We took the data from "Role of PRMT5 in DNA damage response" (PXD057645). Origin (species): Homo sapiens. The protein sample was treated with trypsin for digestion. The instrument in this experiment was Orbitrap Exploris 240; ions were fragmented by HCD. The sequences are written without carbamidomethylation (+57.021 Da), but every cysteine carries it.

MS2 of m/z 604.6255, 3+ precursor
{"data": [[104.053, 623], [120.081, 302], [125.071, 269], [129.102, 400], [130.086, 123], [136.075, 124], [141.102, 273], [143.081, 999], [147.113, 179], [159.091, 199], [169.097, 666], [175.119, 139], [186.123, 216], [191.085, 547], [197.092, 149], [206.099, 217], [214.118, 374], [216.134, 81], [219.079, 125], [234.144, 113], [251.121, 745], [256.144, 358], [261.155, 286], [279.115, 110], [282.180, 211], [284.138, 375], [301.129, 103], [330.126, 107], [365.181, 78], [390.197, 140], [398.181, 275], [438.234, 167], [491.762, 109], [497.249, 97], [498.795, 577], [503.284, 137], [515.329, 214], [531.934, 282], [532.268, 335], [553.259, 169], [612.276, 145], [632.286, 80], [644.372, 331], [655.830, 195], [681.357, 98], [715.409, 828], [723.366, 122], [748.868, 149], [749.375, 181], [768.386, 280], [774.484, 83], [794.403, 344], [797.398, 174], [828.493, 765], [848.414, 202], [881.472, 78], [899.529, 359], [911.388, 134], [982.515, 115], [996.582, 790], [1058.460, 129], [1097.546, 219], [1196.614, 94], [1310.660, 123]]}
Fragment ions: 147.113 (y1), 234.144 (y2), 438.234 (y4), 553.259 (y5), 681.357 (y6), 768.386 (y7), 881.472 (y8), 982.515 (y9), 491.762 (y9++), 1097.546 (y10), 1196.614 (y11), 1310.660 (y12), 655.830 (y12++), 748.868 (y13++), 797.398 (y14++), 531.934 (y14+++), 219.079 (b2), 129.102 (y1-H2O), 130.086 (y1-NH3), 216.134 (y2-H2O), 191.085 (a2), 398.181 (internal-PWN), 497.249 (internal-PWNV), 612.276 (internal-PWNVD), 104.053 (Imm-M), 120.081 (Imm-F), 159.091 (Imm-W), 532.268 (y14+++ isotope), 749.375 (y13++ isotope)
Call: SMPWNVDTLSKDGFSK
ID confidence: 99%
Runners-up: -
Modifications: none
Calculated monoisotopic mass: 1810.8560 Da
Share of listed intensity explained: 35%
Precursor neutral mass: 1810.855 Da